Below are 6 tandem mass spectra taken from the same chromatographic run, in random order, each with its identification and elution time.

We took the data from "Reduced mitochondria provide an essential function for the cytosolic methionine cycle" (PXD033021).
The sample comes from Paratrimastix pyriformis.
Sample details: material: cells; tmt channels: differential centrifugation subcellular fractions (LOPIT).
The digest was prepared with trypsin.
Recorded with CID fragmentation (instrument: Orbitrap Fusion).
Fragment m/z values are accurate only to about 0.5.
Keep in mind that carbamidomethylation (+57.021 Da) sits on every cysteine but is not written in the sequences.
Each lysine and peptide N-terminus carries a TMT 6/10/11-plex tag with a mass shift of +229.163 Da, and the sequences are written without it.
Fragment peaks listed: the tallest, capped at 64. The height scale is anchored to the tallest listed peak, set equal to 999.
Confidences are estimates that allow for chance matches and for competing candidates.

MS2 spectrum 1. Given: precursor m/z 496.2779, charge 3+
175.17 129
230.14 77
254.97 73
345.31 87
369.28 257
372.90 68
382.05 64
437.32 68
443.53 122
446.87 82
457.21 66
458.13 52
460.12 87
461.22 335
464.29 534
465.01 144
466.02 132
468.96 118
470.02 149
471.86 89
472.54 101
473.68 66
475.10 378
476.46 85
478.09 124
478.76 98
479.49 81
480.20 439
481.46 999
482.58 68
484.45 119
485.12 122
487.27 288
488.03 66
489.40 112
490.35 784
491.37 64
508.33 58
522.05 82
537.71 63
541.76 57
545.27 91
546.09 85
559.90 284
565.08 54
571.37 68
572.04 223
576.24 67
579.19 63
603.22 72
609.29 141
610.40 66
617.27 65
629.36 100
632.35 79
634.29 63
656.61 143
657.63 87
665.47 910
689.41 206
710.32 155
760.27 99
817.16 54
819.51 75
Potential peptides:
1. DVTSGATTRPPR 99%
Assignments:
175.17 129 y1
230.14 77 unknown
254.97 73 unknown
345.31 87 b1
369.28 257 y3
372.90 68 unknown
382.05 64 unknown
437.32 68 unknown
443.53 122 unknown
446.87 82 unknown
457.21 66 unknown
458.13 52 unknown
460.12 87 unknown
461.22 335 unknown
464.29 534 unknown
465.01 144 unknown
466.02 132 unknown
468.96 118 unknown
470.02 149 unknown
471.86 89 y9^2
472.54 101 unknown
473.68 66 unknown
475.10 378 unknown
476.46 85 unknown
478.09 124 unknown
478.76 98 unknown
479.49 81 unknown
480.20 439 unknown
481.46 999 b8^2
482.58 68 unknown
484.45 119 unknown
485.12 122 unknown
487.27 288 unknown
488.03 66 unknown
489.40 112 unknown
490.35 784 precursor-H2O^3
491.37 64 unknown
508.33 58 y4-NH3
522.05 82 unknown
537.71 63 unknown
541.76 57 unknown
545.27 91 b3
546.09 85 unknown
559.90 284 b9^2
565.08 54 unknown
571.37 68 unknown
572.04 223 y11^2
576.24 67 unknown
579.19 63 unknown
603.22 72 unknown
609.29 141 y5-NH3
610.40 66 y5-NH3 13C
617.27 65 unknown
629.36 100 unknown
632.35 79 b4
634.29 63 unknown
656.61 143 unknown
657.63 87 unknown
665.47 910 unknown
689.41 206 b5
710.32 155 unknown
760.27 99 b6
817.16 54 unknown
819.51 75 unknown
tR = 40.4 min

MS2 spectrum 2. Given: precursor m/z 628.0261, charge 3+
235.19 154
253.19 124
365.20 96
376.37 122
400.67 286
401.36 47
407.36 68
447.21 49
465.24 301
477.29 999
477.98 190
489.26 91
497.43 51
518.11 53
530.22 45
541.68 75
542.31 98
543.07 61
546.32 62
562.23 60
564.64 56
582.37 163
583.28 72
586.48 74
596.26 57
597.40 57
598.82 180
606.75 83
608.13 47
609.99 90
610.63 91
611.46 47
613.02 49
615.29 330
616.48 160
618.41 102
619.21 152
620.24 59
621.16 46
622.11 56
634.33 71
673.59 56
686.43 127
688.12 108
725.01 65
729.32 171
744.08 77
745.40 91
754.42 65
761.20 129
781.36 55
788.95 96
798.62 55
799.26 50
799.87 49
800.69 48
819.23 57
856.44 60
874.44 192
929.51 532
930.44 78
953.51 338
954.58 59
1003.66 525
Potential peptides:
1. APALFAEPGLAPETIR 99%
Assignments:
235.19 154 b3^2
253.19 124 unknown
365.20 96 b5^2
376.37 122 unknown
400.67 286 y7^2 or b6^2
401.36 47 unknown
407.36 68 unknown
447.21 49 unknown
465.24 301 b7^2
477.29 999 y9^2
477.98 190 unknown
489.26 91 unknown
497.43 51 unknown
518.11 53 unknown
530.22 45 unknown
541.68 75 y10^2
542.31 98 unknown
543.07 61 unknown
546.32 62 unknown
562.23 60 unknown
564.64 56 unknown
582.37 163 b4
583.28 72 b4 13C
586.48 74 unknown
596.26 57 unknown
597.40 57 unknown
598.82 180 b10^2
606.75 83 unknown
608.13 47 unknown
609.99 90 unknown
610.63 91 unknown
611.46 47 unknown
613.02 49 unknown
615.29 330 y5
616.48 160 y5 13C
618.41 102 unknown
619.21 152 unknown
620.24 59 unknown
621.16 46 unknown
622.11 56 unknown
634.33 71 b11^2
673.59 56 unknown
686.43 127 y6
688.12 108 unknown
725.01 65 unknown
729.32 171 b5
744.08 77 unknown
745.40 91 unknown
754.42 65 unknown
761.20 129 unknown
781.36 55 unknown
788.95 96 b14-H2O^2
798.62 55 unknown
799.26 50 unknown
799.87 49 unknown
800.69 48 unknown
819.23 57 unknown
856.44 60 y8
874.44 192 unknown
929.51 532 b7
930.44 78 b7 13C
953.51 338 y9
954.58 59 y9 13C
1003.66 525 unknown
tR = 124.2 min

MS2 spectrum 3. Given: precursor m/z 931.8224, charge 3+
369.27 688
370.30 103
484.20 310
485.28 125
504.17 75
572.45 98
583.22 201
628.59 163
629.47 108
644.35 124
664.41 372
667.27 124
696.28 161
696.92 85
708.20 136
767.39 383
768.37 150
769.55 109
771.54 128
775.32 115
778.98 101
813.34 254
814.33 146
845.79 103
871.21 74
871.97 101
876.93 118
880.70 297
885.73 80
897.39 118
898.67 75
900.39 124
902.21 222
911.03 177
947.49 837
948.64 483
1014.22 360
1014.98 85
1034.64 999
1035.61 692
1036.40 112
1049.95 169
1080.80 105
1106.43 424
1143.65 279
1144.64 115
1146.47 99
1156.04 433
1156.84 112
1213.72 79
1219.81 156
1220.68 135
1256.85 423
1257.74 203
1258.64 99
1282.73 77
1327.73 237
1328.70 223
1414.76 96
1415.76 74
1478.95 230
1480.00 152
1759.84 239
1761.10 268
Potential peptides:
1. AEDVMTAPVIASCGQPAVAIVDPPR 99%
Assignments:
369.27 688 y3
370.30 103 y3 13C
484.20 310 y4
485.28 125 y4 13C
504.17 75 unknown
572.45 98 b9^2
583.22 201 y5
628.59 163 unknown
629.47 108 unknown
644.35 124 b4
664.41 372 b11^2
667.27 124 unknown
696.28 161 y6
696.92 85 unknown
708.20 136 b12^2
767.39 383 y7
768.37 150 y7 13C
769.55 109 unknown
771.54 128 unknown
775.32 115 b5
778.98 101 b13-H2O^2
813.34 254 unknown
814.33 146 unknown
845.79 103 unknown
871.21 74 b15-H2O^2
871.97 101 unknown
876.93 118 unknown
880.70 297 b15^2
885.73 80 unknown
897.39 118 unknown
898.67 75 unknown
900.39 124 unknown
902.21 222 unknown
911.03 177 unknown
947.49 837 b7
948.64 483 b7 13C
1014.22 360 b18^2
1014.98 85 unknown
1034.64 999 y10
1035.61 692 y10 13C
1036.40 112 unknown
1049.95 169 b19^2
1080.80 105 unknown
1106.43 424 b20^2
1143.65 279 b9
1144.64 115 unknown
1146.47 99 unknown
1156.04 433 b21^2
1156.84 112 unknown
1213.72 79 unknown
1219.81 156 y12
1220.68 135 y12 13C
1256.85 423 b10
1257.74 203 b10 13C
1258.64 99 unknown
1282.73 77 unknown
1327.73 237 b11
1328.70 223 b11 13C
1414.76 96 b12
1415.76 74 b12 13C
1478.95 230 unknown
1480.00 152 unknown
1759.84 239 b15
1761.10 268 unknown
tR = 132.3 min

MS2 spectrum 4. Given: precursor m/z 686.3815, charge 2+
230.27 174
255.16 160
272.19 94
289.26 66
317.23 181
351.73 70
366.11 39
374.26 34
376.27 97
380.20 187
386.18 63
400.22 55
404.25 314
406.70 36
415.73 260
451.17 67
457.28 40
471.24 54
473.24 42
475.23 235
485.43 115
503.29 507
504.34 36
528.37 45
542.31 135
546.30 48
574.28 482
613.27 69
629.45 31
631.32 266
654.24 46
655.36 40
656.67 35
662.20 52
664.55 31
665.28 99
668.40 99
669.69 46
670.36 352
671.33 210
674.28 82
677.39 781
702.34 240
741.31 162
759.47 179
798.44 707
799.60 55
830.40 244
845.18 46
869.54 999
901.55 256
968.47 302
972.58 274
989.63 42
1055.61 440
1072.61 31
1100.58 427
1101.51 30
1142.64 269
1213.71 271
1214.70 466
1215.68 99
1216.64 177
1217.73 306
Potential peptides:
1. SSVAGAGAAAQPR 99%
Assignments:
230.27 174 unknown
255.16 160 y2-NH3
272.19 94 y2
289.26 66 a1
317.23 181 b1
351.73 70 unknown
366.11 39 unknown
374.26 34 unknown
376.27 97 a2
380.20 187 unknown
386.18 63 b2-H2O
400.22 55 y3
404.25 314 b2
406.70 36 unknown
415.73 260 unknown
451.17 67 unknown
457.28 40 unknown
471.24 54 y4
473.24 42 unknown
475.23 235 a3
485.43 115 unknown
503.29 507 b3
504.34 36 b3 13C
528.37 45 y12^2
542.31 135 y5
546.30 48 a4
574.28 482 b4
613.27 69 unknown
629.45 31 unknown
631.32 266 b5
654.24 46 unknown
655.36 40 unknown
656.67 35 unknown
662.20 52 unknown
664.55 31 unknown
665.28 99 unknown
668.40 99 unknown
669.69 46 unknown
670.36 352 y7
671.33 210 unknown
674.28 82 unknown
677.39 781 precursor-H2O^2
702.34 240 b6
741.31 162 y8 or b7-H2O
759.47 179 b7
798.44 707 y9
799.60 55 y9 13C
830.40 244 b8
845.18 46 unknown
869.54 999 y10
901.55 256 b9
968.47 302 y11
972.58 274 b10
989.63 42 unknown
1055.61 440 y12
1072.61 31 a11
1100.58 427 b11
1101.51 30 b11 13C
1142.64 269 unknown
1213.71 271 unknown
1214.70 466 unknown
1215.68 99 unknown
1216.64 177 unknown
1217.73 306 unknown
tR = 44.3 min

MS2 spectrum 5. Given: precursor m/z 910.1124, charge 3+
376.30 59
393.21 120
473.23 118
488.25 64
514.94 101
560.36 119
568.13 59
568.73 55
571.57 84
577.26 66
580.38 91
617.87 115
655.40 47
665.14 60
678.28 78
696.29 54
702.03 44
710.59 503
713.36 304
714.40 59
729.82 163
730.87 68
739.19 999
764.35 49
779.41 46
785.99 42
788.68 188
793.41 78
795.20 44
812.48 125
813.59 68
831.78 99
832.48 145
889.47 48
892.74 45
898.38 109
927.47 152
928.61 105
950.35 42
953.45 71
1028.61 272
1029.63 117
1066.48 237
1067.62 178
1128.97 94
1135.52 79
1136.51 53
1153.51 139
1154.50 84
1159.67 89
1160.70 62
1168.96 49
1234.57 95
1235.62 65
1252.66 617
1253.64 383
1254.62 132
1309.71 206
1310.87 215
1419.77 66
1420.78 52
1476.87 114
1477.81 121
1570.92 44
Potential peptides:
1. YPGMDCISVGPYMTDVH[+15.9949]SPK 98%
Assignments:
376.30 59 y1
393.21 120 b1
473.23 118 y2
488.25 64 unknown
514.94 101 y7^2
560.36 119 y3
568.13 59 unknown
568.73 55 unknown
571.57 84 unknown
577.26 66 b8^2
580.38 91 y8^2
617.87 115 unknown
655.40 47 b10^2
665.14 60 unknown
678.28 78 b4
696.29 54 y4-NH3
702.03 44 unknown
710.59 503 y10^2
713.36 304 y4
714.40 59 y4 13C
729.82 163 y11-H2O^2
730.87 68 unknown
739.19 999 y11^2
764.35 49 unknown
779.41 46 unknown
785.99 42 unknown
788.68 188 y12^2
793.41 78 b5
795.20 44 unknown
812.48 125 y5
813.59 68 y5 13C
831.78 99 y13^2
832.48 145 unknown
889.47 48 unknown
892.74 45 unknown
898.38 109 unknown
927.47 152 y6
928.61 105 y6 13C
950.35 42 unknown
953.45 71 b6
1028.61 272 y7
1029.63 117 y7 13C
1066.48 237 b7
1067.62 178 b7 13C
1128.97 94 b18^2
1135.52 79 b8-H2O
1136.51 53 b8-H2O 13C
1153.51 139 b8
1154.50 84 b8 13C
1159.67 89 y8
1160.70 62 y8 13C
1168.96 49 unknown
1234.57 95 b9-H2O
1235.62 65 b9-H2O 13C
1252.66 617 b9
1253.64 383 b9 13C
1254.62 132 unknown
1309.71 206 b10
1310.87 215 unknown
1419.77 66 y10
1420.78 52 y10 13C
1476.87 114 y11
1477.81 121 y11 13C
1570.92 44 unknown
tR = 128.7 min

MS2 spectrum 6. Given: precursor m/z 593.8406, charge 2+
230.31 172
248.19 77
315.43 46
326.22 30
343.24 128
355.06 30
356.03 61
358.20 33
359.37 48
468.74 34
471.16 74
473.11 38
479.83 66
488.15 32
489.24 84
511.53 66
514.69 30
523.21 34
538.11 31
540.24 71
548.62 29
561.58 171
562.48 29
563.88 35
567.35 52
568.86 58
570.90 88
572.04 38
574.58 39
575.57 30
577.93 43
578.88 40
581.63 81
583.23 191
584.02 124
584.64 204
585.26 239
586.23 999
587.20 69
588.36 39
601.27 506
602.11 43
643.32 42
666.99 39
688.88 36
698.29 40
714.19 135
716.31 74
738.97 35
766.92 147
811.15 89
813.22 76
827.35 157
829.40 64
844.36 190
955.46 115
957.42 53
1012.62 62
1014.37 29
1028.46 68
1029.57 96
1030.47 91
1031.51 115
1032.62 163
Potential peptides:
1. LQDQLQGR 98%
Assignments:
230.31 172 unknown
248.19 77 unknown
315.43 46 unknown
326.22 30 unknown
343.24 128 b1
355.06 30 unknown
356.03 61 unknown
358.20 33 unknown
359.37 48 unknown
468.74 34 unknown
471.16 74 b2
473.11 38 unknown
479.83 66 unknown
488.15 32 unknown
489.24 84 unknown
511.53 66 unknown
514.69 30 unknown
523.21 34 unknown
538.11 31 unknown
540.24 71 unknown
548.62 29 unknown
561.58 171 unknown
562.48 29 unknown
563.88 35 unknown
567.35 52 unknown
568.86 58 unknown
570.90 88 unknown
572.04 38 unknown
574.58 39 unknown
575.57 30 unknown
577.93 43 unknown
578.88 40 unknown
581.63 81 unknown
583.23 191 y5-H2O
584.02 124 unknown
584.64 204 precursor-H2O^2
585.26 239 unknown
586.23 999 b3
587.20 69 b3 13C
588.36 39 unknown
601.27 506 y5
602.11 43 y5 13C
643.32 42 unknown
666.99 39 unknown
688.88 36 unknown
698.29 40 y6-H2O
714.19 135 b4
716.31 74 y6
738.97 35 unknown
766.92 147 unknown
811.15 89 unknown
813.22 76 unknown
827.35 157 b5 or y7-NH3
829.40 64 unknown
844.36 190 y7
955.46 115 b6
957.42 53 unknown
1012.62 62 b7
1014.37 29 unknown
1028.46 68 unknown
1029.57 96 unknown
1030.47 91 unknown
1031.51 115 unknown
1032.62 163 unknown
tR = 61.4 min